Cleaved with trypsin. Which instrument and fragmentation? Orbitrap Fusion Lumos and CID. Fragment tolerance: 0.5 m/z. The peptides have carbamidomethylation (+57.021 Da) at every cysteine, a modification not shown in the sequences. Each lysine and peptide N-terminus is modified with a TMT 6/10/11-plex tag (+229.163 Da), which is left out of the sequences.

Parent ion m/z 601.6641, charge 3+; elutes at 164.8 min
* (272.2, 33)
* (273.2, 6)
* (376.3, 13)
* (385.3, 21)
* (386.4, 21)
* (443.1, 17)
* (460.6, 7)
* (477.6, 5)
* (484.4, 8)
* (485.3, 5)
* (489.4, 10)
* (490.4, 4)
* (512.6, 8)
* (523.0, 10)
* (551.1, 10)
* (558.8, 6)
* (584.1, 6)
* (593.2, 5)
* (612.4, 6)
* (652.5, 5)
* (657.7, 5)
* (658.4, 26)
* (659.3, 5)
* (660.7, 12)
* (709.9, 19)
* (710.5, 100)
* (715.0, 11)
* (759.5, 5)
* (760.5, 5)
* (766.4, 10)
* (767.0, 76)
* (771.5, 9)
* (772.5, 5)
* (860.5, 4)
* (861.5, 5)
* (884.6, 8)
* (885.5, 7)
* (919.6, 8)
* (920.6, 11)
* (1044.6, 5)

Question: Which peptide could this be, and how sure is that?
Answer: EGNQLLCFQVLPR, almost certain

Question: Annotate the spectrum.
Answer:
ion	m/z
y2	272.2
y3	385.3
b6 2+	443.1
y4	484.4
b7 2+	523.0
y5	612.4
b4	658.4
b4 iso1	659.3
b9 2+	660.7
b10 2+	709.9
y6	759.5
b11 2+	766.4
b5	771.5
b5 iso1	772.5
b6	884.6
y7	919.6
b7	1044.6

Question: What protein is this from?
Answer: Unhealthy ribosome biogenesis protein 2 homolog (URB2, Q14146), residues 318 to 330.

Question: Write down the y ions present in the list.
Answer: y2, y3, y4, y5, y6 and y7.

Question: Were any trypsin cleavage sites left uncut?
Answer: Zero.

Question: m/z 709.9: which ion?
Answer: Identity of m/z 709.9: b10 2+ - the first 10 residues (EGNQLLCFQV), charge 2+.